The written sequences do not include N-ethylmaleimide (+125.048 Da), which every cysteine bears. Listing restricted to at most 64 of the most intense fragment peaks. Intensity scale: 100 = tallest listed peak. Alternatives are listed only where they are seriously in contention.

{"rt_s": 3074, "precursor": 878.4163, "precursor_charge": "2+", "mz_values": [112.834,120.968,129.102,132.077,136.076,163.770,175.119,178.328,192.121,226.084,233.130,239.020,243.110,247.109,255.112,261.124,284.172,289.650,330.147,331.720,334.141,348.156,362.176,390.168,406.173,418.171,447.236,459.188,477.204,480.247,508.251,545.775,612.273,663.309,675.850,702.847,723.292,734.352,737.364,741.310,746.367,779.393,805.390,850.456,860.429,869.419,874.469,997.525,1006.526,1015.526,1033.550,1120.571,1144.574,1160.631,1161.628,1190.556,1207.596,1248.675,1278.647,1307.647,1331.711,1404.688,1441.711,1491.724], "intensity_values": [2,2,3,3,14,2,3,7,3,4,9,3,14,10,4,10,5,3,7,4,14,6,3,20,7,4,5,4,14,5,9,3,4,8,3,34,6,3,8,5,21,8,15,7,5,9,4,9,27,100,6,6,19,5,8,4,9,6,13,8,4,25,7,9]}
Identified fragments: 1015.53 y9, 702.85 y12 2+, 1404.69 y12, 746.37 y13 2+, 390.17 internal-PYE, 1144.57 y10, 805.39 y7, 136.08 imm Y, 477.20 internal-SPYE, 334.14 b3-H2O, 261.12 internal-PY, 247.11 b2-H2O, 1491.72 y13, 997.53 y9-H2O, 233.13 internal-PY-CO, 869.42 p-H2O 2+, 737.36 y13-H2O 2+, 1307.65 y11, 663.31 y5, 330.15 internal-SPY-H2O, 723.29 b6-H2O, 348.16 internal-SPY, 447.24 y3, 741.31 b6, 284.17 y2, 612.27 b5, 734.35 y6, 129.10 y1-H2O
Peptide call: YTSPYEPIAASEYHK
Reliability: 0.99
Mods: none
Molecular formula: C81H114N18O26
Precursor error: +1.6 ppm
Explained intensity: 65%
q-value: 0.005
From protein: BY PROTMAP: gi|472581288|gb|EMS19032.1| phenylacetyl-CoA ligase [Rhodosporidium toruloides NP11] gi|647399913|emb|CDR44894.1| RHTO0S10e02696g1_1 [Rhodosporidium toruloides] (FGENESH: predicted gene_6.288, A0A0K3CG56)
Residues: 4-18
Cleavage: one end was not made by the enzyme
Order taken from the database: Y1-T2, P7-I8, S11-E12, H14-K15

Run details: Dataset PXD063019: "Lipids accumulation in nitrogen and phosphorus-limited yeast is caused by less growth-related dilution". The study's record names Yarrowia lipolytica and Rhodotorula toruloides. Sample details: strain: IFO0880; material: cells; method: label-free data-dependent acquisition, Orbitrap Fusion Lumos. Digestion: trypsin. Fragmentation: HCD.